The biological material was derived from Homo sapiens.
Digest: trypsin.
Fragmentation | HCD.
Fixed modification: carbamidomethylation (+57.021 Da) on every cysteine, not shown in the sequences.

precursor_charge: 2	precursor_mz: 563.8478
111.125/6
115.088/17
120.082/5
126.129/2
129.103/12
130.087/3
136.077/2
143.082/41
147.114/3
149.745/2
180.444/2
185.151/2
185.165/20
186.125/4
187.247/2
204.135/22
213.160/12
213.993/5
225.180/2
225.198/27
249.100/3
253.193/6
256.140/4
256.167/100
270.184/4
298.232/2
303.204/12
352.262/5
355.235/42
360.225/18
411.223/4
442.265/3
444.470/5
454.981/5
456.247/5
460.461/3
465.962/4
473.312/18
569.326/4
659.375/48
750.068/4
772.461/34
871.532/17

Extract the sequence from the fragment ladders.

The precursor, m/z 563.8478 with charge state 2+, has neutral mass 1125.681 Da.

y series, read from the C-terminus, beginning at water plus a proton (19.018):
y1 147.114: +128.096 = K
y2 204.135: +57.021 = G
y3 303.204: +99.069 = V
y4 360.225: +57.021 = G
y5 473.312: +113.087 = L/I
y 659.375: +186.063 = possibly W, or A + D, or E + G (order not shown)
y 772.461: +113.086 = L/I
y 871.532: +99.071 = V
Whole peptide (MH+) minus the last y ion: 255.16 = possibly R + V (order not shown)

The b ladder begins at 1.007 (a proton) and is read from the N-terminus:
b 143.082: +142.075 = a gap consistent with A + A
b 256.167: +113.085 = L/I
b 355.235: +99.068 = V

What the steps support is [142.075 Da]LVL[186.063 Da]LGVGK; they leave the rest open. I and L are not distinguished.

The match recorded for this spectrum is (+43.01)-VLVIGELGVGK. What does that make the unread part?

The gap of 142.075 is (+43.01)-V, calculated 142.074.
The gap of 186.063 is GE, calculated 186.064.
The whole peptide comes to 1125.676 Da, against 1125.681 measured.

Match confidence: 0.99
What each peak is: 115.088: a1 | 129.103: y1-H2O | 130.087: y1-NH3 | 143.082: b1 | 147.114: y1 | 185.165: LV-CO internal | 186.125: y2-H2O | 204.135: y2 | 213.160: LV internal | 256.167: b2 | 270.184: VIG internal | 303.204: y3 | 355.235: b3 | 360.225: y4 | 473.312: y5 | 659.375: y7 | 772.461: y8 | 871.532: y9